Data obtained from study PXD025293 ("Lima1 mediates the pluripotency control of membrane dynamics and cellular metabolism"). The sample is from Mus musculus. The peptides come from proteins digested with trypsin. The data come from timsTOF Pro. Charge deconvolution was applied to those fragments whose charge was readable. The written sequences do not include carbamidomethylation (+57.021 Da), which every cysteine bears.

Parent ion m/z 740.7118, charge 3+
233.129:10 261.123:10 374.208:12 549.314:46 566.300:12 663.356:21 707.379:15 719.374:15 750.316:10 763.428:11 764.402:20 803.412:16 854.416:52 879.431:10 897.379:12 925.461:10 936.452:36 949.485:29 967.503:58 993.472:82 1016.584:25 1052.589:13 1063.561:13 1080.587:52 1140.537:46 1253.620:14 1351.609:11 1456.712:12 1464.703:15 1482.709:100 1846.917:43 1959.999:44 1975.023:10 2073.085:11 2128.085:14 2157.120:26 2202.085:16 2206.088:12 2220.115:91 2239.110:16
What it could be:
1. M(+15.99)LINQHTLLFGGDTNPAHPK (high)
Modifications: oxidation on M1; Calculated monoisotopic mass: 2219.1157 Da; Precursor mass error: -1.0 ppm; Matched intensity: 71%; Bonds covered: 12 of 19; Protein: [Pyruvate dehydrogenase (acetyl-transferring)] kinase isozyme 3, mitochondrial (Pdk3, Q922H2); Protein positions: 163-182; Taxon: Mus musculus; Neutral mass: 2219.114 Da; Residues whose order the peaks leave open: N4-T7, P16-K20
Peak identities:
233.129 10 a2
261.123 10 b2
374.208 12 b3
549.314 46 y5
566.300 12 unassigned
663.356 21 y6
707.379 15 unassigned
719.374 15 prec-64(3+)
750.316 10 unassigned
763.428 11 unassigned
764.402 20 y7
803.412 16 unassigned
854.416 52 b7
879.431 10 y8
897.379 12 unassigned
925.461 10 unassigned
936.452 36 y9
949.485 29 b8-18
967.503 58 b8
993.472 82 y10
1016.584 25 b9-64
1052.589 13 a9
1063.561 13 b9-17
1080.587 52 b9
1140.537 46 y11
1253.620 14 y12
1351.609 11 unassigned
1456.712 12 b13
1464.703 15 unassigned
1482.709 100 unassigned
1846.917 43 y17
1959.999 44 y18
1975.023 10 unassigned
2073.085 11 y19
2128.085 14 unassigned
2157.120 26 unassigned
2202.085 16 unassigned
2206.088 12 unassigned
2220.115 91 prec
2239.110 16 unassigned